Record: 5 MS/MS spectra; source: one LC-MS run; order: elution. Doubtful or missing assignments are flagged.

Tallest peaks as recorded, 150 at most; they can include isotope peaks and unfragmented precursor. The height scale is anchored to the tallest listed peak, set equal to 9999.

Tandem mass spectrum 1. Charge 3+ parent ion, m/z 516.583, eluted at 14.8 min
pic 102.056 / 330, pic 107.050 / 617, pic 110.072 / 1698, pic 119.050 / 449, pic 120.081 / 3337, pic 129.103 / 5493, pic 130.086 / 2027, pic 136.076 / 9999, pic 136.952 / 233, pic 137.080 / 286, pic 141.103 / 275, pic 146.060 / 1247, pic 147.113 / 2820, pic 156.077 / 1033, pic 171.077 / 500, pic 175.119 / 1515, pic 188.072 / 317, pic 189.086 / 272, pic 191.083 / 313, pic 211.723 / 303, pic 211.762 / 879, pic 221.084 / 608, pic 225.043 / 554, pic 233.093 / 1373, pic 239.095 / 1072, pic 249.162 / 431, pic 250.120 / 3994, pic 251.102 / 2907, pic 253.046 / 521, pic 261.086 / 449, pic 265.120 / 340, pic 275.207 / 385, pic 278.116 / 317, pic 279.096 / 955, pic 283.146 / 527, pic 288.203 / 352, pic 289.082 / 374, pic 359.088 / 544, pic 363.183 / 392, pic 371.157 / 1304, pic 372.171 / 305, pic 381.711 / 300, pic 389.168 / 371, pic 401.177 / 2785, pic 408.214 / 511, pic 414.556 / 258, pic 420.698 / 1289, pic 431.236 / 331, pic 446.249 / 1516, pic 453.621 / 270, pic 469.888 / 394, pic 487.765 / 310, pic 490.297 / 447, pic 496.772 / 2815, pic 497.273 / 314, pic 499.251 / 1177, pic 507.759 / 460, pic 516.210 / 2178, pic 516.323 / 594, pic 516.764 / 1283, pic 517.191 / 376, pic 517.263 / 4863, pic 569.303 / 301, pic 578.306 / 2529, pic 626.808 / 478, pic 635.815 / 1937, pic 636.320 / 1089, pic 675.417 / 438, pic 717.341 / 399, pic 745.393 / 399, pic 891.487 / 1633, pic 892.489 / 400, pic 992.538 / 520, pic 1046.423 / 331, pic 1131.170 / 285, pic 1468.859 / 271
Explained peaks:
mz,ion
136.076,imm. Y
129.103,y1-H2O
250.120,a2
251.102,internal YD-CO
147.113,y1
496.772,y8++
578.306,y9++
130.086,y1-NH3
635.815,y10++
891.487,y7
446.249,y7++
636.320,y10++ isotope
279.096,internal YD
992.538,y8
171.077,internal TS-H2O
626.808,y10-H2O++
261.086,b2-NH3
490.297,y4
675.417,y5
892.489,y7 isotope
717.341,y11++
275.207,y2
265.120,internal YT
102.056,imm. E
278.116,b2
497.273,y8++ isotope
487.765,y8-H2O++
569.303,y9-H2O++
137.080,imm. Y isotope
189.086,internal TS
Hits:
1. NYDYTSEK[Carbamidomethyl]NTKK (confidence 0.75)

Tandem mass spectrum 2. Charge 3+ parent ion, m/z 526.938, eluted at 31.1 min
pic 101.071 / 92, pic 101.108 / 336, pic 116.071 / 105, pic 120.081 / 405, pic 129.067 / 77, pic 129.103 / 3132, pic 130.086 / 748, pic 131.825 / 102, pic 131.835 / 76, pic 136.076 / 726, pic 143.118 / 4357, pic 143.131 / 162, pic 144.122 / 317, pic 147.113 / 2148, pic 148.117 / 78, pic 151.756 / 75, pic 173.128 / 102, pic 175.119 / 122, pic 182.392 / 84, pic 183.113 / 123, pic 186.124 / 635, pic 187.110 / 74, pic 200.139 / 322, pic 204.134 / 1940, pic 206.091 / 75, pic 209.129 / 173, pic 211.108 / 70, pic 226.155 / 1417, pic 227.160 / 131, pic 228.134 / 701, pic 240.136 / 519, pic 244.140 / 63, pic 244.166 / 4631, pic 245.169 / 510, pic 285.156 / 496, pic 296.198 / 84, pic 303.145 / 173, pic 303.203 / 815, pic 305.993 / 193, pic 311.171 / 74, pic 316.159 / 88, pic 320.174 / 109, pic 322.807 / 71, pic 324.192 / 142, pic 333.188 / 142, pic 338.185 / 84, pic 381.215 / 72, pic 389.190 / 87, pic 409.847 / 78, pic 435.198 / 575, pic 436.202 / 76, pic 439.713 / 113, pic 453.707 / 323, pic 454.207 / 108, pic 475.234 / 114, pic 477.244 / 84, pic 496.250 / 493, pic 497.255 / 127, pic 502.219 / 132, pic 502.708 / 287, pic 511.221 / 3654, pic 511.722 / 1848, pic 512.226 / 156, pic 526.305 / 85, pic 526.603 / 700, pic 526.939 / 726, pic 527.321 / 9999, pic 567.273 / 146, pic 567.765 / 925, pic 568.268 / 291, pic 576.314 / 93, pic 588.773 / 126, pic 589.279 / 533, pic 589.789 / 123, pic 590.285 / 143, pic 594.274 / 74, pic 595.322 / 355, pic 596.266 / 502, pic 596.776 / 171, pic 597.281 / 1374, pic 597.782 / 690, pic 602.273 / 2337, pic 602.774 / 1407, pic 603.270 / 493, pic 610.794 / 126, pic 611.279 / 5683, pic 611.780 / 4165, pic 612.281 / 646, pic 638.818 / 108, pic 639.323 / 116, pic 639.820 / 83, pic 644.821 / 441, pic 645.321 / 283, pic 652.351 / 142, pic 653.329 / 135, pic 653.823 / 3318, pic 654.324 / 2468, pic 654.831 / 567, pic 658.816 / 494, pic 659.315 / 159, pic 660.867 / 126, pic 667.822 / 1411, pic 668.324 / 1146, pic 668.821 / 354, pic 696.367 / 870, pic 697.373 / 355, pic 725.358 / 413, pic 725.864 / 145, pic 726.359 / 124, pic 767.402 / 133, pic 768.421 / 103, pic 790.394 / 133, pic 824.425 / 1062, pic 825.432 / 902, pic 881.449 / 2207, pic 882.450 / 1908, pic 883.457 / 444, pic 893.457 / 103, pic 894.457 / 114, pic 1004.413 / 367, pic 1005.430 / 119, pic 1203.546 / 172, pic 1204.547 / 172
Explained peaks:
mz,ion
611.279,b10++
244.166,y2
611.780,b10++ isotope
511.221,b8++
129.103,y1-H2O
602.273,b10-H2O++
147.113,y1
511.722,b8++ isotope
226.155,y2-H2O
667.822,b11++
602.774,b10-H2O++ isotope
668.324,b11++ isotope
567.765,b9++
130.086,y1-NH3
136.076,imm. Y
526.939,p+++ isotope
526.603,p+++
612.281,b10++ 2nd isotope
435.198,b3
245.169,y2 isotope
658.816,b11-H2O++
1004.413,b8-NH3
668.821,b11++ 2nd isotope
101.108,imm. K
453.707,b7++
568.268,b9++ isotope
502.708,b8-NH3++
303.145,b2-NH3
1203.546,b10-H2O
1204.547,b10-H2O isotope
659.315,b11-H2O++ isotope
512.226,b8++ 2nd isotope
502.219,b8-H2O++
227.160,y2-H2O isotope
320.174,b2
454.207,b7++ isotope
389.190,b6++
148.117,y1 isotope
436.202,b3 isotope
Hits:
1. YRDGREEDISIPK selected as M+1 (confidence 0.99)
Molecular formula: C67H108N20O24
Calculated monoisotopic mass: 1576.7845 Da
Explained intensity: 48%
Protein match: NAD(P)-binding oxidoreductase (CD630_28550, Q183U0)

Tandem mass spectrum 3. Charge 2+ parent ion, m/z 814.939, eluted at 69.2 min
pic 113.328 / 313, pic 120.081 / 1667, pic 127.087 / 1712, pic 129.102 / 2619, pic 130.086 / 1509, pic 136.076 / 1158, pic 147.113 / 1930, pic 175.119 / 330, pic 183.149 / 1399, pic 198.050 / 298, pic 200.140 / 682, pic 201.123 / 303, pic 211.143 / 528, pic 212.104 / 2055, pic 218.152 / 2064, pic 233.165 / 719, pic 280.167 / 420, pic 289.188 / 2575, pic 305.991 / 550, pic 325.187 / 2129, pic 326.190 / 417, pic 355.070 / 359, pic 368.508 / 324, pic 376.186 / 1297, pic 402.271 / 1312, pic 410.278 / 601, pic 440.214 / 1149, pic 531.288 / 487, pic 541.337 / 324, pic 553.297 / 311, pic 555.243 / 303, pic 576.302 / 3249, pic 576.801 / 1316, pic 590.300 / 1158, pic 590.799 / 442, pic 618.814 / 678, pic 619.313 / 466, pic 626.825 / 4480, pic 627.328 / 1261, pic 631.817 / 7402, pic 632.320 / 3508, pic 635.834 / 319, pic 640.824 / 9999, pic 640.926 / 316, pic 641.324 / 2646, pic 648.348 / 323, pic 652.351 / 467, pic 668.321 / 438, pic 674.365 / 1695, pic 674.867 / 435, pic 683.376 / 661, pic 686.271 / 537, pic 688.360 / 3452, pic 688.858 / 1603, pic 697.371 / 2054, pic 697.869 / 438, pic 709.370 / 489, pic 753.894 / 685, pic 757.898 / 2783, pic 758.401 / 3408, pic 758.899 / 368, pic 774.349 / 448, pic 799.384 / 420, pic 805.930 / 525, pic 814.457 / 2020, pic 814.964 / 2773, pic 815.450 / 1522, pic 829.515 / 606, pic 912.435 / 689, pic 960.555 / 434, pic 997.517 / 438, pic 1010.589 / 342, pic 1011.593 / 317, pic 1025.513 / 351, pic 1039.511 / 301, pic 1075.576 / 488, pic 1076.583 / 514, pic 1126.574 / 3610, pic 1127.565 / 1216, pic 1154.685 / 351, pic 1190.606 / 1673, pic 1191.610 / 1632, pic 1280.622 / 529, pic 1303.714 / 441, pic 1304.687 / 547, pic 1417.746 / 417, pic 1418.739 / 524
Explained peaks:
mz,ion
758.401,y14++ isotope
757.898,y14++
129.102,y1-H2O
289.188,y3
325.187,b3
218.152,y2
147.113,y1
1190.606,y11
1191.610,y11 isotope
130.086,y1-NH3
183.149,a2
402.271,y4
440.214,internal PNLD
200.140,y2-H2O
829.515,y8
211.143,b2
805.930,p-NH3++
1418.739,y13 isotope
1076.583,y10 isotope
709.370,y13++
1075.576,y10
652.351,y12++
668.321,b6
960.555,y9
326.190,b3 isotope
1417.746,y13
758.899,y14++ 2nd isotope
553.297,b5
555.243,internal PNLDD
201.123,y2-NH3
Hits:
1. LPNLDDMKEGIIAAK selected as M+1 (confidence 0.99)
Molecular formula: C71H122N18O23S
Calculated monoisotopic mass: 1626.8651 Da
Explained intensity: 30%
Protein match: Phosphomethylpyrimidine synthase (thiC, Q186R0)

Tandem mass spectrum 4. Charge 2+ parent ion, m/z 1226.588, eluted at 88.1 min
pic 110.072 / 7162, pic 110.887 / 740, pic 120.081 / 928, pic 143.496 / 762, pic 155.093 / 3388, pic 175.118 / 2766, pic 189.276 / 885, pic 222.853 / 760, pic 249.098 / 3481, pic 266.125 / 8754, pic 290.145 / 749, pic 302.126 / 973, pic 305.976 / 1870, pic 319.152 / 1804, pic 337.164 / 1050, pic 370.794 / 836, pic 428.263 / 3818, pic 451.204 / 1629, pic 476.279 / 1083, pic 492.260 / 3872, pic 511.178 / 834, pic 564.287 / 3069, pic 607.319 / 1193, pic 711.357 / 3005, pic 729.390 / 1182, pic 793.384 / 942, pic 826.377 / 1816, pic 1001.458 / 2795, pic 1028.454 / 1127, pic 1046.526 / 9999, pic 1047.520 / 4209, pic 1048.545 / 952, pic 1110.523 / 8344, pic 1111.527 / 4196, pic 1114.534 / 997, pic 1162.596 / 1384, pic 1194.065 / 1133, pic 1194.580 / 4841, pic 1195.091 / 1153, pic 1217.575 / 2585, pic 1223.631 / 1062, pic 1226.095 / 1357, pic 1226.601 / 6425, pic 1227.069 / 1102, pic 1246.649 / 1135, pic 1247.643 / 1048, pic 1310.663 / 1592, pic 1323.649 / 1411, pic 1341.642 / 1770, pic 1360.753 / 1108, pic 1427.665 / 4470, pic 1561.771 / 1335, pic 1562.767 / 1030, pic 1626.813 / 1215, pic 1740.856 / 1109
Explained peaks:
mz,ion
1046.526,y10-CH4SO
266.125,b2
1110.523,y10
110.072,imm. H
1111.527,y10 isotope
492.260,y4
428.263,y4-CH4SO
249.098,b2-NH3
564.287,b5
711.357,b6
175.118,y1
1217.575,p-NH3++
826.377,b7
319.152,b3-H2O
1341.642,b12
451.204,b4
1310.663,y12
1323.649,b12-H2O
729.390,y7-CH4SO
1246.649,y12-CH4SO
1028.454,b9
337.164,b3
1247.643,y12-CH4SO isotope
793.384,y7
120.081,imm. F
Hits:
1. HQANLFDSDLSLPGYSVDAM[Oxidation]VR selected as M+1 (confidence 0.99)
Molecular formula: C106H163N29O36S
Calculated monoisotopic mass: 2450.1536 Da
Explained intensity: 60%
Protein match: Peroxiredoxin (cotE, Q18BV5)

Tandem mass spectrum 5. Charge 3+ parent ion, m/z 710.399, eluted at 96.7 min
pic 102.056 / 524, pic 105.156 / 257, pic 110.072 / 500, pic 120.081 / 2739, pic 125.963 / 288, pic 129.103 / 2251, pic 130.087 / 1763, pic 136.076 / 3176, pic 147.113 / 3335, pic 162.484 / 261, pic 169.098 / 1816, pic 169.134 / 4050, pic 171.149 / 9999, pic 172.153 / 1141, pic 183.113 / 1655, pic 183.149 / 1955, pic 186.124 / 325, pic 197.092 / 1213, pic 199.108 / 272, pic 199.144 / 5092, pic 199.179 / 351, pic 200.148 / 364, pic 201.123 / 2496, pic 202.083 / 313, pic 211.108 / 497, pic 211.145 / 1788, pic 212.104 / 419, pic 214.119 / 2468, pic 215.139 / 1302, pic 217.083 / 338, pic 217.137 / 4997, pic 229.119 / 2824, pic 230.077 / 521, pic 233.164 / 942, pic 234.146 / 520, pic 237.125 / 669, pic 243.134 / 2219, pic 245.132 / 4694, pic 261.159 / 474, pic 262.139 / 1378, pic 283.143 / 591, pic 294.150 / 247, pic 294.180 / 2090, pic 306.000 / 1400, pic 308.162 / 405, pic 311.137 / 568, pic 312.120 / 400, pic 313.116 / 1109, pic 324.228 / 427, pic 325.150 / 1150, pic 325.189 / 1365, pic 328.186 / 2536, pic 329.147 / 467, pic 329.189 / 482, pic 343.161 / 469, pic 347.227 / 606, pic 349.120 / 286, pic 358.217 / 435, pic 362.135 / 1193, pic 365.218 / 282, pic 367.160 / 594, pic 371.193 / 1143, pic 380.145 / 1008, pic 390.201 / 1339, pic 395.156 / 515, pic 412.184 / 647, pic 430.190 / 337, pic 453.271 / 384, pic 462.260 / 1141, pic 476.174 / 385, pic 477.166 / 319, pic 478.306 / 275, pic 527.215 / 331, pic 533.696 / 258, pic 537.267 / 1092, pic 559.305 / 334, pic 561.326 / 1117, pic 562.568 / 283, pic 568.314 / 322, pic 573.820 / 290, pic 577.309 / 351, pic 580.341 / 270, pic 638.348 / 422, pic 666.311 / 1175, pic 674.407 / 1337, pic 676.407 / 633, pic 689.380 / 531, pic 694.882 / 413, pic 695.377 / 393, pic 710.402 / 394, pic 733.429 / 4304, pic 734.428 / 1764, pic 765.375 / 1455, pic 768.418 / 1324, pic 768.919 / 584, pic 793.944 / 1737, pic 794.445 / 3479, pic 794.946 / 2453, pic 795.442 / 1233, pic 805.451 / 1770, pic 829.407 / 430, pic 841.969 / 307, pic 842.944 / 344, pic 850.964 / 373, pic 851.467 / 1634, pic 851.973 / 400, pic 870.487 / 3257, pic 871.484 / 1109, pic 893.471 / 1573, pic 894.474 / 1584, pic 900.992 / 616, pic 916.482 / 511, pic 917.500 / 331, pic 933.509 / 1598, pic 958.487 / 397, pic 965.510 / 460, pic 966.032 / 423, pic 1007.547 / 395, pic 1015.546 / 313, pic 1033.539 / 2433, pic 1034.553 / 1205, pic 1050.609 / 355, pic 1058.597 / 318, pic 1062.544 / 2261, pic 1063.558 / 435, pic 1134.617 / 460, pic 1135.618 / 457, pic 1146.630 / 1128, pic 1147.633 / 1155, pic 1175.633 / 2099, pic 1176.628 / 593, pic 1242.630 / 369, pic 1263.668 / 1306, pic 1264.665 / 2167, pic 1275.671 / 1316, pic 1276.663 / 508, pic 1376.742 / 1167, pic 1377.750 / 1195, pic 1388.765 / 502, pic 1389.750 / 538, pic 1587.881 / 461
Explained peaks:
mz,ion
171.149,a2
199.144,b2
733.429,b7-H2O
794.445,y13++ isotope
147.113,y1
120.081,imm. F
328.186,b3
794.946,y13++ 2nd isotope
129.103,y1-H2O
1264.665,y10 isotope
734.428,b7-H2O isotope
130.087,y1-NH3
793.944,y13++
851.467,y14++ isotope
894.474,y7 isotope
893.471,y7
765.375,y6
262.139,y2
325.189,internal NPL
390.201,y3
1263.668,y10
795.442,y13++ 3rd isotope
1377.750,y11 isotope
666.311,y5
1376.742,y11
325.150,y5-NH3++
371.193,internal LEQ
172.153,a2 isotope
537.267,y4
102.056,imm. E
329.189,b3 isotope
343.161,internal EVN
1134.617,y9
1135.618,y9 isotope
324.228,internal PLL
638.348,b6
851.973,y14++ 2nd isotope
453.271,internal PLLE
850.964,y14++
200.148,b2 isotope
559.305,y9-NH3++
841.969,y14-H2O++
Hits:
1. VVEVNPLLEQIKVEFQDK selected as M+2 (confidence 0.70)
2. VVEVN[Deamidated]PLLEQIKVEFQDK selected as M+1 (confidence 0.25)
Deamidation and a 13C precursor both add about 1 Da.
Protein match: YaaT-like protein involved in sporulation or related to DNA replication (CD630_35480, Q181E9)

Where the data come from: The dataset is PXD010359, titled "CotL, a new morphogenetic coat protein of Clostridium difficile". The sample was taken from Clostridioides difficile 630. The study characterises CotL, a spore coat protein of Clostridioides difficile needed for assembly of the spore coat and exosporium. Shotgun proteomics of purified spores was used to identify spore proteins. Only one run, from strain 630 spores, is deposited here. The sample: strain: 630; material: spores; extract: total spore proteins, urea 8 M. Enzymatic digestion was performed using trypsin. MS/MS on Q Exactive HF, fragmentation by HCD.